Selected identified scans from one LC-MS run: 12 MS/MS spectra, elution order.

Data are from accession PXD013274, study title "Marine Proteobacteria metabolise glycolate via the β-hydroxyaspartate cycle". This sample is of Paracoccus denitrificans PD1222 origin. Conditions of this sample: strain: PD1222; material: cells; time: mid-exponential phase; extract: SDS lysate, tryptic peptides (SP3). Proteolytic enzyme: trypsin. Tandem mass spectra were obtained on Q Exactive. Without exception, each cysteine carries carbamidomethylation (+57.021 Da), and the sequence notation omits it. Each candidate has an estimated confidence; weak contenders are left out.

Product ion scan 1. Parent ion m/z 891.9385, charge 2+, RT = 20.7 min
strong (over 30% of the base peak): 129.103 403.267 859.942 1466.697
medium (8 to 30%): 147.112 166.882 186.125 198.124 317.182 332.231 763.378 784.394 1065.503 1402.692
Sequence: KSTPYAAQM[Oxidation]AAEDAGKK
Confidence in the match: fairly confident, 90%
Alternatives: none
Peak labels: 129.103 y1-18, 147.112 y1, 186.125 internal GK, 198.124 b2-18, 317.182 b3, 332.231 y3, 403.267 y4, 859.942 precursor-64(2+), 1065.503 b10, 1402.692 y14-64, 1466.697 y14

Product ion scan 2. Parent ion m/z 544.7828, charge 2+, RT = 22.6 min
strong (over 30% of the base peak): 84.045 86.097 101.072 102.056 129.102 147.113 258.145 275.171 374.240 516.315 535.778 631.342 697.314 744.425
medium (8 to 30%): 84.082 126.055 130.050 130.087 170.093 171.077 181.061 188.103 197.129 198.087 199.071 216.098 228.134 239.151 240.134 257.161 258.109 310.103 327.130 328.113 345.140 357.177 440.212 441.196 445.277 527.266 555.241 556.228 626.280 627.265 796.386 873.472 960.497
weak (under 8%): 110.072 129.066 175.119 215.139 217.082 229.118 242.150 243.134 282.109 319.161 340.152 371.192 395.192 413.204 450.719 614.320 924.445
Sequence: QSELDAAVQK
Confidence in the match: confident, 99%
Alternatives: none
Peak labels: 84.045 immonium E-18, 84.082 immonium K-17, 86.097 immonium L/I, 101.072 a1, 102.056 immonium E, 129.102 y1-18, 130.087 y1-17, 147.113 y1, 188.103 a2, 198.087 b2-18, 199.071 b2-17, 215.139 internal EL-28, 216.098 b2, 217.082 internal SE, 228.134 internal VQ, 229.118 internal LD, 242.150 internal AAV, 243.134 internal EL, 257.161 y2-18, 258.109 internal DAA, 258.145 y2-17, 275.171 y2, 327.130 b3-18, 328.113 b3-17, 345.140 b3, 357.177 internal DAAV, 371.192 internal LDAA, 374.240 y3, 440.212 b4-18, 441.196 b4-17, 445.277 y4, 516.315 y5, 535.778 precursor-18(2+), 555.241 b5-18, 556.228 b5-17, 614.320 y6-17, 626.280 b6-18, 627.265 b6-17, 631.342 y6, 697.314 b7-18, 744.425 y7, 796.386 b8-18, 873.472 y8, 924.445 b9-18, 960.497 y9

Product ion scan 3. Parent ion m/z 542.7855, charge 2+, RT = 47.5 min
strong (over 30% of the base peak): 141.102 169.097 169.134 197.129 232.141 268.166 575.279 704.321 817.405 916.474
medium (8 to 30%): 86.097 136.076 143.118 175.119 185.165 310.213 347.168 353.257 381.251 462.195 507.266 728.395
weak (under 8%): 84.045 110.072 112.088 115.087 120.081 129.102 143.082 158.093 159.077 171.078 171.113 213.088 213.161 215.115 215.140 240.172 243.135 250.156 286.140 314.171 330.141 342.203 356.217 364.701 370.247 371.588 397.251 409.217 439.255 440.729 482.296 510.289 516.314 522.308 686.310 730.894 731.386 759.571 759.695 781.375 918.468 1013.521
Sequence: APVLELDDGR
Confidence in the match: confident, 99%
Alternatives: none
Peak labels: 84.045 immonium E-18, 86.097 immonium L/I, 112.088 immonium R-17, 141.102 a2, 158.093 y1-17, 169.097 b2, 169.134 internal PV-28, 175.119 y1, 185.165 internal VL-28, 197.129 internal PV, 213.161 internal VL, 215.115 y2-17, 215.140 internal LE-28, 232.141 y2, 240.172 a3, 243.135 internal LE, 250.156 b3-18, 268.166 b3, 310.213 internal PVL, 330.141 y3-17, 342.203 internal VLE, 347.168 y3, 353.257 a4, 356.217 internal LEL, 381.251 b4, 439.255 internal PVLE, 462.195 y4, 482.296 a5, 507.266 y9(2+), 510.289 b5, 575.279 y5, 686.310 y6-18, 704.321 y6, 817.405 y7, 916.474 y8, 1013.521 y9

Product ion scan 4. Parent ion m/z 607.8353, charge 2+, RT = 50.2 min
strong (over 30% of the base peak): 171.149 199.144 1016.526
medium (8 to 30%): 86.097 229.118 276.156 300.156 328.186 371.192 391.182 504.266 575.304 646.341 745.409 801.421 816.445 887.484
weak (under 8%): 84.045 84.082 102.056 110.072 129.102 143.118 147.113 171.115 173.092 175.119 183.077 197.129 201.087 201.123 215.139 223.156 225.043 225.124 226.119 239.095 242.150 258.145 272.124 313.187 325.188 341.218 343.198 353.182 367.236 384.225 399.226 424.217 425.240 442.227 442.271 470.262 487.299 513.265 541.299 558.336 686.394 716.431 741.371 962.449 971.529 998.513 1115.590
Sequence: VVEAAVAALDEK
Confidence in the match: confident, 99%
Alternatives: none
Peak labels: 84.045 immonium E-18, 84.082 immonium K-17, 86.097 immonium L/I, 102.056 immonium E, 129.102 y1-18, 147.113 y1, 171.149 a2, 173.092 internal EA-28, 183.077 internal EA-18, 199.144 b2, 201.087 internal EA, 201.123 internal VE-28, 229.118 internal VE, 242.150 internal AAV, 258.145 y2-18, 272.124 internal EAA, 276.156 y2, 300.156 internal VEA, 313.187 internal AAVA, 328.186 b3, 371.192 internal VEAA, 391.182 y3, 399.226 b4, 470.262 b5, 504.266 y4, 575.304 y5, 646.341 y6, 745.409 y7, 816.445 y8, 887.484 y9, 998.513 y10-18, 1016.526 y10, 1115.590 y11

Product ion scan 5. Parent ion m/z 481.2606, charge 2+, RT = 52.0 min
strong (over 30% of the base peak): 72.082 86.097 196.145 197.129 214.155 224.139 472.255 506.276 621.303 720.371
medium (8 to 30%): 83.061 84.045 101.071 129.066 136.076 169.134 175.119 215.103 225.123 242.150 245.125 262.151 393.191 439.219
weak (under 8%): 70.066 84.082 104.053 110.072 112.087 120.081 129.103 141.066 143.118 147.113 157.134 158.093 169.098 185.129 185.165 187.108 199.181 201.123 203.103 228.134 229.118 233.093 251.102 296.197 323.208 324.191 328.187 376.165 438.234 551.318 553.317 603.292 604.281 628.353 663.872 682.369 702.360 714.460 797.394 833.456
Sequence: QIVDLMSR
Confidence in the match: confident, 99%
Alternatives: none
Peak labels: 72.082 immonium V, 84.045 immonium Q-17, 86.097 immonium L/I, 101.071 a1, 104.053 immonium M, 112.087 immonium R-17, 158.093 y1-17, 175.119 y1, 187.108 internal VD-28, 201.123 internal DL-28, 214.155 a2, 215.103 internal VD, 224.139 b2-18, 225.123 b2-17, 229.118 internal DL, 242.150 b2, 245.125 y2-17, 262.151 y2, 323.208 b3-18, 324.191 b3-17, 328.187 internal IVD, 376.165 y3-17, 393.191 y3, 438.234 b4-18, 439.219 b4-17, 472.255 precursor-18(2+), 506.276 y4, 551.318 b5-18, 603.292 y5-18, 604.281 y5-17, 621.303 y5, 702.360 y6-18, 720.371 y6, 833.456 y7

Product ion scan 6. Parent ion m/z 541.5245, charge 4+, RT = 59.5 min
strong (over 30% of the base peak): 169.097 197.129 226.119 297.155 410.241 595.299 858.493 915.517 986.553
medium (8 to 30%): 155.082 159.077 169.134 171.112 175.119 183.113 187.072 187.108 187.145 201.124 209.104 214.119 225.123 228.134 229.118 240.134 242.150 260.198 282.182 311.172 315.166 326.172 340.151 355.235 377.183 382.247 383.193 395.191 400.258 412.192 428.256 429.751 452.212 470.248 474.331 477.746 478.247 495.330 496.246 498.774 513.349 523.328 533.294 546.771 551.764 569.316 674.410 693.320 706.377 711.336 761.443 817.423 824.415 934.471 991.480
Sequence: INVEFVSANPTGPMHVGHTR
Confidence in the match: fairly confident, 90%
Alternatives: none
Peak labels: 175.119 y1, 228.134 b2, 470.248 y4, 496.246 y9(2+), 546.771 y10(2+), 569.316 y5, 595.299 y11(2+), 706.377 y6, 934.471 y8, 991.480 y9

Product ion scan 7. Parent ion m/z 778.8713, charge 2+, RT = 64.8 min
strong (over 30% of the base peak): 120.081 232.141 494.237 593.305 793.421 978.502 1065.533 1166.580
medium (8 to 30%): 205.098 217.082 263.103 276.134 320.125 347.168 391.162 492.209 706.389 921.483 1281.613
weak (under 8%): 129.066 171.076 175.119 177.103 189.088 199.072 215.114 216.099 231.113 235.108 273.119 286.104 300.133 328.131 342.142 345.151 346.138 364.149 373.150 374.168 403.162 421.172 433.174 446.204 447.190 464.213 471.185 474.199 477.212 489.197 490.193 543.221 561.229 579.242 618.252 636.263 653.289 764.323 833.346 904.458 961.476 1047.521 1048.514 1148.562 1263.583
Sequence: AGFDTSGQSIVFDGR
Confidence in the match: confident, 99%
Alternatives: none
Peak labels: 120.081 immonium F, 129.066 b2, 171.076 internal TS-18, 175.119 y1, 177.103 internal GF-28, 189.088 internal TS, 199.072 internal DT-18, 205.098 internal GF, 215.114 y2-17, 216.099 internal QS, 217.082 internal DT, 232.141 y2, 235.108 internal FD-28, 263.103 internal FD, 273.119 internal SGQ, 276.134 b3, 320.125 internal GFD, 346.138 internal FDT-18, 347.168 y3, 364.149 internal FDT, 373.150 b4-18, 374.168 internal TSGQ, 391.162 b4, 421.172 internal GFDT, 464.213 a5, 474.199 b5-18, 477.212 y4-17, 492.209 b5, 494.237 y4, 561.229 b6-18, 579.242 b6, 593.305 y5, 618.252 b7-18, 636.263 b7, 706.389 y6, 764.323 b8, 793.421 y7, 833.346 b9-18, 904.458 y8-17, 921.483 y8, 961.476 y9-17, 978.502 y9, 1047.521 y10-18, 1048.514 y10-17, 1065.533 y10, 1148.562 y11-18, 1166.580 y11, 1281.613 y12

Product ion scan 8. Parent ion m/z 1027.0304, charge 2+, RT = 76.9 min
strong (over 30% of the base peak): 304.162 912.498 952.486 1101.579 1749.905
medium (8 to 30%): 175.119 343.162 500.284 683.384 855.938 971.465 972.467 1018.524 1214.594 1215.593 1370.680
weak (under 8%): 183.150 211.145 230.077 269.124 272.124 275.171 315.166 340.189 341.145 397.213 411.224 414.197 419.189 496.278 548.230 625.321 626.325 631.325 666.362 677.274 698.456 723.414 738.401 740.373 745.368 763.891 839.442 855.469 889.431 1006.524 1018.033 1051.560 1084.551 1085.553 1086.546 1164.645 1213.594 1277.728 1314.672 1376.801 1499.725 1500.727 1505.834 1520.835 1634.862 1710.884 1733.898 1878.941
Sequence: NDIALRPGDVILVEEDER
Confidence in the match: confident, 99%
Alternatives: none
Peak labels: 175.119 y1, 230.077 b2, 272.124 internal GDV, 304.162 y2, 315.166 a3, 343.162 b3, 414.197 b4, 419.189 y3, 548.230 y4, 666.362 b6-17, 677.274 y5, 683.384 b6, 763.891 y13(2+), 889.431 y7, 912.498 y16(2+), 952.486 b9, 1018.033 precursor-18(2+), 1018.524 precursor-17(2+), 1051.560 b10, 1084.551 y9-17, 1101.579 y9, 1164.645 b11, 1277.728 b12, 1370.680 y12, 1376.801 b13, 1505.834 b14, 1634.862 b15, 1749.905 b16, 1878.941 b17

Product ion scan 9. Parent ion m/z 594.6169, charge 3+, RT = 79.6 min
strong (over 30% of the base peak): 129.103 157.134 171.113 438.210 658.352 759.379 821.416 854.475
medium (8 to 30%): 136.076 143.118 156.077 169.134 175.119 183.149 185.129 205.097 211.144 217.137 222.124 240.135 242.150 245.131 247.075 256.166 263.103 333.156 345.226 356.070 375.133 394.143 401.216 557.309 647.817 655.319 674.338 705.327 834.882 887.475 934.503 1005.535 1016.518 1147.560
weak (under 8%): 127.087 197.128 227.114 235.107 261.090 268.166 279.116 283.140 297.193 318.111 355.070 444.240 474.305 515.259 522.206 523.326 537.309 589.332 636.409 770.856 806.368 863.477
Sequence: IGAMDFMEKPFNPER
Confidence in the match: confident, 99%
Alternatives: none
Peak labels: 143.118 a2, 171.113 b2, 175.119 y1, 242.150 b3, 318.111 internal AMD, 375.133 internal GAMD, 394.143 internal MDF, 401.216 y3, 444.240 y7(2+), 515.259 y4, 647.817 y10(2+), 705.327 y11(2+), 759.379 y6, 770.856 y12(2+), 806.368 y13(2+), 834.882 y14(2+), 887.475 y7, 1016.518 y8, 1147.560 y9

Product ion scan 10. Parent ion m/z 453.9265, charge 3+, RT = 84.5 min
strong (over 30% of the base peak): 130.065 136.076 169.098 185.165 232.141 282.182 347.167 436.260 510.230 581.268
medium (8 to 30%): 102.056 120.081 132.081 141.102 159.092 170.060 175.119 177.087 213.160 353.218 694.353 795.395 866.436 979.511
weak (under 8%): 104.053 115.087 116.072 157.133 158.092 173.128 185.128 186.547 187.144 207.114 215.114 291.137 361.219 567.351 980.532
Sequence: IVPALATLAYDGR
Confidence in the match: confident, 99%
Alternatives: none
Peak labels: 136.076 immonium Y, 141.102 internal PA-28, 157.133 internal AL-28, 158.092 y1-17, 169.098 internal PA, 175.119 y1, 185.128 internal AL, 185.165 a2, 213.160 b2, 215.114 y2-17, 232.141 y2, 282.182 internal PAL, 291.137 y5(2+), 347.167 y3, 353.218 internal PALA, 510.230 y4, 567.351 internal PALATL, 581.268 y5, 694.353 y6, 795.395 y7, 866.436 y8

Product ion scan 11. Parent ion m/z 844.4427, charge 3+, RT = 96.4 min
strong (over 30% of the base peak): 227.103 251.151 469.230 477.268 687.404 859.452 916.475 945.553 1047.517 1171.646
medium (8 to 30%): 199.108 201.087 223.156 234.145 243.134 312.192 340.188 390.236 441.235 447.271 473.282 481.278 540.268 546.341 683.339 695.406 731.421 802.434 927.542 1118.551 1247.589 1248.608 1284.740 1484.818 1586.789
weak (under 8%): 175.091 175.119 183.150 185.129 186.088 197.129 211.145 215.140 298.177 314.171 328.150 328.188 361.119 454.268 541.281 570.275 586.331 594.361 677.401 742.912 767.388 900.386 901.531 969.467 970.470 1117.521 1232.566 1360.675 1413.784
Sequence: HLPVVGQITPEIEAMGGDPISGVSK
Confidence in the match: confident, 99%
Alternatives: none
Peak labels: 183.150 internal LP-28, 186.088 internal GQ, 197.129 internal PV, 199.108 internal TP, 201.087 internal EA, 211.145 internal LP, 215.140 internal IT, 223.156 a2, 227.103 internal PE, 234.145 y2, 243.134 internal EI, 251.151 b2, 298.177 internal PIS, 312.192 internal ITP, 314.171 internal IEA, 328.150 internal TPE, 340.188 internal PEI, 361.119 internal MGGD, 390.236 y4, 441.235 internal ITPE, 447.271 b4, 454.268 internal PISGV, 469.230 internal PEIE, 473.282 b9(2+), 477.268 y5, 481.278 internal PVVGQ, 540.268 internal PEIEA, 546.341 b5, 586.331 b11(2+), 594.361 internal PVVGQI, 687.404 y7, 731.421 b7, 742.912 b14(2+), 802.434 y8, 859.452 y9, 916.475 y10, 927.542 b9-18, 945.553 b9, 1047.517 y11, 1118.551 y12, 1171.646 b11, 1247.589 y13, 1284.740 b12, 1360.675 y14, 1413.784 b13, 1484.818 b14, 1586.789 y16

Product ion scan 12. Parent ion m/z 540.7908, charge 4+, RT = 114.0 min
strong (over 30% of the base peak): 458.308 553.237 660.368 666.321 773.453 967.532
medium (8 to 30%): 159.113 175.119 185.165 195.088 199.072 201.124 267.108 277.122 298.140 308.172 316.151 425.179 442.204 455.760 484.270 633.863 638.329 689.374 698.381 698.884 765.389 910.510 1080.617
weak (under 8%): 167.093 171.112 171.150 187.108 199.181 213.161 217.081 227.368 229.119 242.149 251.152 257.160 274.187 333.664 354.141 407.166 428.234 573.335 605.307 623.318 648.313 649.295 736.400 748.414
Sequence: HESAQLVESVLGHISDALVR
Confidence in the match: confident, 99%
Alternatives: none
Peak labels: 159.113 internal SV-28, 167.093 internal GH-28, 171.112 internal LG, 175.119 y1, 185.165 internal LV-28, 187.108 internal SV, 195.088 internal GH, 199.072 internal ES-18, 201.124 internal IS, 213.161 internal LV, 217.081 internal ES, 229.119 internal VE, 242.149 internal QL, 251.152 internal HI, 257.160 y2-17, 267.108 b2, 274.187 y2, 277.122 b5(2+), 298.140 internal VES-18, 308.172 internal LGH, 316.151 internal VES, 333.664 b6(2+), 354.141 b3, 407.166 b4-18, 425.179 b4, 455.760 y8(2+), 458.308 y4, 484.270 y9(2+), 553.237 b5, 573.335 y5, 633.863 y12(2+), 638.329 a6, 648.313 b6-18, 649.295 b6-17, 660.368 y6, 666.321 b6, 689.374 y13-18(2+), 698.381 y13(2+), 698.884 y13(2+) 13C, 765.389 b7, 773.453 y7, 910.510 y8, 967.532 y9, 1080.617 y10